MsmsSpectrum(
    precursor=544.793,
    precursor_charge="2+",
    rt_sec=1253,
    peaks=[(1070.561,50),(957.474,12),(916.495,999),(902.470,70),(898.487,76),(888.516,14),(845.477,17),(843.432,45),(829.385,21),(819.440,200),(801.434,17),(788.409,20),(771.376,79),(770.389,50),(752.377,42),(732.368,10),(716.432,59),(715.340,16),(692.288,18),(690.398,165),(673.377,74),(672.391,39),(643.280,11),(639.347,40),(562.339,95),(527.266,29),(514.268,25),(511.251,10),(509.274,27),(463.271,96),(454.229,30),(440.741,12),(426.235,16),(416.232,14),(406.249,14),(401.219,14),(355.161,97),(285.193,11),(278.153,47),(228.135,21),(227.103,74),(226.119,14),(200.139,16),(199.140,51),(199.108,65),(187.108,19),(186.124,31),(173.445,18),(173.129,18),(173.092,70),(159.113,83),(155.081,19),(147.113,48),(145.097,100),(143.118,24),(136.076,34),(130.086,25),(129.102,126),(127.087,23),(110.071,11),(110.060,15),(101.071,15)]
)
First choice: ATPEQVGKMK, probability 0.99
Mods: none
Molecular formula: C46H81N13O15S
Calculated mass: 1087.5696 Da
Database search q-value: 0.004
Source protein: X-ray repair cross-complementing protein 6 (XRCC6, P12956)
Measured neutral mass: 1087.571 Da
Order not fixed by the main ion series: none
Peak assignments: 101.071 [Q immonium] | 129.102 [y1-H2O] | 130.086 [y1-NH3] | 145.097 [a2] | 147.113 [y1] | 155.081 [b2-H2O] | 173.092 [b2] | 186.124 [internal-GK] | 199.108 [internal-TP] | 200.139 [internal-QV-CO] | 227.103 [internal-PE] | 228.135 [internal-QV] | 278.153 [y2] | 285.193 [internal-VGK] | 355.161 [internal-PEQ] | 401.219 [y7-H2O 2+] | 406.249 [y3] | 416.232 [internal-VGKM] | 454.229 [internal-PEQV] | 463.271 [y4] | 509.274 [y9 2+] | 511.251 [internal-PEQVG] | 562.339 [y5] | 639.347 [internal-PEQVGK] | 673.377 [y6-NH3] | 690.398 [y6] | 801.434 [y7-H2O] | 819.440 [y7] | 898.487 [y8-H2O] | 916.495 [y8]

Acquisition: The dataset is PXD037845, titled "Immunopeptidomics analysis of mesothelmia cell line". In terms of species, the sample is from Homo sapiens. Take into account that no protease digestion was applied to these peptides. Instrument = Orbitrap Fusion.